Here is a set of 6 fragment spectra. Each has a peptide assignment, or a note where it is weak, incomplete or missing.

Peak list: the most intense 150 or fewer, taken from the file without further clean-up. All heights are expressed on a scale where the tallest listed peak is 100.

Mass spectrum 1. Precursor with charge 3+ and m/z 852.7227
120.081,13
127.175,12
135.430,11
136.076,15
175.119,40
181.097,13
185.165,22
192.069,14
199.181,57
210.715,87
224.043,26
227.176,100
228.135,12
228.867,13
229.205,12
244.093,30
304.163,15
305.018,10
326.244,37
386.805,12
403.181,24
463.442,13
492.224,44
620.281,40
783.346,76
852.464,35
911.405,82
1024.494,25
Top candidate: no peptide assigned

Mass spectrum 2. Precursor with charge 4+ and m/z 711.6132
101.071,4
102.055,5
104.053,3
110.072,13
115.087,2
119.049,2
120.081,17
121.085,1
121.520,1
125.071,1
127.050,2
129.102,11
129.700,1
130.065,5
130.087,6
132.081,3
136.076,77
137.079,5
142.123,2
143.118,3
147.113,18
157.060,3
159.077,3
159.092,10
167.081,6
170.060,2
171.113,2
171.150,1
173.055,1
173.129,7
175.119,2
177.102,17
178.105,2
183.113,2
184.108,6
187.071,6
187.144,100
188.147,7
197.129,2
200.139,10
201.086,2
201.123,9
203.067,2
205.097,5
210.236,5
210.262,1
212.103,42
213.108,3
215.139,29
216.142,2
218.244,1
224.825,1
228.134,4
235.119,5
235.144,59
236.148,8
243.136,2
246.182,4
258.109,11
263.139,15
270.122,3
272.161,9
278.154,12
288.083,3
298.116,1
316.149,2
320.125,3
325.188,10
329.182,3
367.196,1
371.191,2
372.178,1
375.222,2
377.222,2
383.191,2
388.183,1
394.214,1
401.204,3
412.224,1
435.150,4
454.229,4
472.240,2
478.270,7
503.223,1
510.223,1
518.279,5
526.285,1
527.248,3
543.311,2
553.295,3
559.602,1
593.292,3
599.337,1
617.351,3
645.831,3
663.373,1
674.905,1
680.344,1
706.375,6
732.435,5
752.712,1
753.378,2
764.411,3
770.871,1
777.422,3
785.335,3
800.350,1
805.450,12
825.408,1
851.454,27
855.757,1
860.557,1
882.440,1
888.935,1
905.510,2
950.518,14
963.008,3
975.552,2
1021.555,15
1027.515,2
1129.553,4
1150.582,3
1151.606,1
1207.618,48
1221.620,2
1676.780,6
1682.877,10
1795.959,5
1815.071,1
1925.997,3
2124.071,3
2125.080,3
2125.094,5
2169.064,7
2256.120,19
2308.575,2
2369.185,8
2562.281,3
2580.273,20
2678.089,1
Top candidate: VYPNLSDEEIEEVRQHVVLDTVMK isolated at M+1 (very strong, 98%)
Assignments: 147.113 = y1, 278.154 = y2, 377.222 = y3, 478.270 = y4, 593.292 = y5, 706.375 = y6, 805.450 = y7, 663.373 = y11^2, 777.422 = y13^2, 1682.877 = y14, 1795.959 = y15, 599.337 = y15^3, 963.008 = y16^2, 1027.515 = y17^2, 2169.064 = y18, 2256.120 = y19, 752.712 = y19^3, 2369.185 = y20, 2580.273 = y22, 263.139 = b2, 855.757 = b22^3, 129.102 = y1-H2O, 130.087 = y1-NH3, 394.214 = y7-H2O^2, 1151.606 = y10-H2O, 2562.281 = y22-H2O, 235.144 = a2, 316.149 = internal LSD, 325.188 = internal PNL, 101.071 = imm(Q), 102.055 = imm(E), 104.053 = imm(M), 110.072 = imm(H), 136.076 = imm(Y), 137.079 = imm(Y) 13C, 236.148 = a2 13C

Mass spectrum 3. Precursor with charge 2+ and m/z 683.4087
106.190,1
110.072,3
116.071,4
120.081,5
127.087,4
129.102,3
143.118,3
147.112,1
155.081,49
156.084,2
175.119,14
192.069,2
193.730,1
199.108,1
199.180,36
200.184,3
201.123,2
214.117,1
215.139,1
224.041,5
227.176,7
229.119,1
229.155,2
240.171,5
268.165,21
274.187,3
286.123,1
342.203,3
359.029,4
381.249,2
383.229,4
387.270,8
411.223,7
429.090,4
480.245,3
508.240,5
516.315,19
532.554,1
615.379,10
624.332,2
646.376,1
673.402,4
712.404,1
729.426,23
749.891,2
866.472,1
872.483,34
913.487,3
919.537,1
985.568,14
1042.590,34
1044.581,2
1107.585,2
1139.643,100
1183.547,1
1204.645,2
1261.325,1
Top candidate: LIPGLE[+14.0157]NVEIVR (strong, 90%)
Assignments: 175.119 = y1, 274.187 = y2, 387.270 = y3, 516.315 = y4, 615.379 = y5, 729.426 = y6, 872.483 = y7, 985.568 = y8, 1042.590 = y9, 1139.643 = y10, 227.176 = b2, 381.249 = b4, 712.404 = y6-NH3, 199.180 = a2, 127.087 = internal PG-CO, 155.081 = internal PG, 201.123 = internal VE-CO, 214.117 = internal NV, 229.119 = internal VE, 268.165 = internal IPG, 342.203 = internal VEI, 411.223 = internal PGLE[+14.0157], 624.332 = internal PGLE[+14.0157]NV, 156.084 = internal PG 13C, 200.184 = a2 13C

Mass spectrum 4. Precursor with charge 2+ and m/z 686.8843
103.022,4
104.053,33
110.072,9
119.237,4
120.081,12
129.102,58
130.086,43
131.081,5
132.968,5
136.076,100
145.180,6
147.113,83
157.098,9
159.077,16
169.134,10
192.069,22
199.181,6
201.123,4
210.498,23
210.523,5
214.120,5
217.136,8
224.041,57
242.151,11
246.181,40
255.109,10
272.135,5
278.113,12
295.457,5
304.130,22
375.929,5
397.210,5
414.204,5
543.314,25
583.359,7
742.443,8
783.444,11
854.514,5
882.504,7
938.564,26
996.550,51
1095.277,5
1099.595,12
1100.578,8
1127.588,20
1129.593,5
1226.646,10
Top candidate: DRVLVE[+14.0157]GVNMVK (strong, 85%)
Assignments: 147.113 = y1, 246.181 = y2, 272.135 = b2, 583.359 = b5, 783.444 = b7, 882.504 = b8, 996.550 = b9, 1127.588 = b10, 1226.646 = b11, 129.102 = y1-H2O, 130.086 = y1-NH3, 255.109 = b2-NH3, 854.514 = a8, 1099.595 = a10, 104.053 = imm(M)

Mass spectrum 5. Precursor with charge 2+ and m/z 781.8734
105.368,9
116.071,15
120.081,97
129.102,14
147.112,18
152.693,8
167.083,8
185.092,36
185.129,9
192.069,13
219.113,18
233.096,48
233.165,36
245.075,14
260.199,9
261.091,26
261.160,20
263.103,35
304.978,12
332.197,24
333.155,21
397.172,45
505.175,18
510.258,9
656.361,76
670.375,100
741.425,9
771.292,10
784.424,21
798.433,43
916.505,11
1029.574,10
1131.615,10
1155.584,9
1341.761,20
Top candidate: no confident match

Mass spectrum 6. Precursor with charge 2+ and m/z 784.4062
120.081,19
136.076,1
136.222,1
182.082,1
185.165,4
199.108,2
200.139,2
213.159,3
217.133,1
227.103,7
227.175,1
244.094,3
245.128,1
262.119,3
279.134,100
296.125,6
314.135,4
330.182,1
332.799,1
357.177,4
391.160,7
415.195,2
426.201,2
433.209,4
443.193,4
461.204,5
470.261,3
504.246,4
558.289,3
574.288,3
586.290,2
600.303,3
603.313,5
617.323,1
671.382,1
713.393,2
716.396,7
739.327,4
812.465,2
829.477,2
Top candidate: LVFNEILPESFPY (very strong, 99%)
Assignments: 182.082 = y1, 279.134 = y2, 426.201 = y3, 739.327 = y6, 213.159 = b2, 603.313 = b5, 716.396 = b6, 829.477 = b7, 586.290 = b5-NH3, 185.165 = a2, 199.108 = internal PE-CO, 217.133 = internal FP-CO, 227.103 = internal PE, 227.175 = internal IL, 244.094 = internal NE, 245.128 = internal FP, 262.119 = internal FN, 296.125 = internal PES-H2O, 314.135 = internal PES, 357.177 = internal NEI, 391.160 = internal FNE, 461.204 = internal PESF, 470.261 = internal NEIL, 504.246 = internal FNEI, 120.081 = imm(F), 136.076 = imm(Y)

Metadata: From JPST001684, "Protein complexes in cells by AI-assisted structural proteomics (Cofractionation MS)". Sampled organism(s): Bacillus subtilis subsp. subtilis str. 168. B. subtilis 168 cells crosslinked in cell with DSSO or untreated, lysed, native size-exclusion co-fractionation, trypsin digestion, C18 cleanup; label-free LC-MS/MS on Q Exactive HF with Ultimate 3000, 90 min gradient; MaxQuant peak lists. Protease for the digest: trypsin.